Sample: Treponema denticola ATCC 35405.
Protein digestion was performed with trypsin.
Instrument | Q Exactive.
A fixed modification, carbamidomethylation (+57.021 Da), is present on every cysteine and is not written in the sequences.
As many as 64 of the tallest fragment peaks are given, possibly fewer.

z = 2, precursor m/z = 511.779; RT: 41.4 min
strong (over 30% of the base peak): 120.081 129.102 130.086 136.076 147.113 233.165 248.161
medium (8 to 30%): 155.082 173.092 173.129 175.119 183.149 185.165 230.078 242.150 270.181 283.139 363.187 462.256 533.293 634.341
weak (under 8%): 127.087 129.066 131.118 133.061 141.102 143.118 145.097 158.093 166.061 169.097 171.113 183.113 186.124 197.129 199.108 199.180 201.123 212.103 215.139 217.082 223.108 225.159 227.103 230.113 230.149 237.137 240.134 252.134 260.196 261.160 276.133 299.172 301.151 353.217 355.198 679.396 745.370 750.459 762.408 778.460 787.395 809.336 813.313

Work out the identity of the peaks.
* 147.113 = y(1) +K
* 248.161 = y(2) +T
* 363.187 = y(3) +D
* 462.256 = y(4) +V
* 533.293 = y(5) +A
* 634.341 = y(6) +T
* 261.160 = b(2) +LF
* 129.102 = y(1)-H2O
* 130.086 = y(1)-NH3
* 230.149 = y(2)-H2O
* 745.370 = y(7)-NH3
* 233.165 = a(2)
* 283.139 = int. QTA-H2O
* 301.151 = int. QTA
* 120.081 = imm. F

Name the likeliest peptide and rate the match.
LFQTAVDTK
Conf.: high, 99%

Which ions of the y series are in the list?
y1, y2, y3, y4, y5 and y6.

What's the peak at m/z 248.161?
The peak at m/z 248.161 belongs to y(2), i.e. the last 2 residues (TK), charge 1+.

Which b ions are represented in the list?
b2.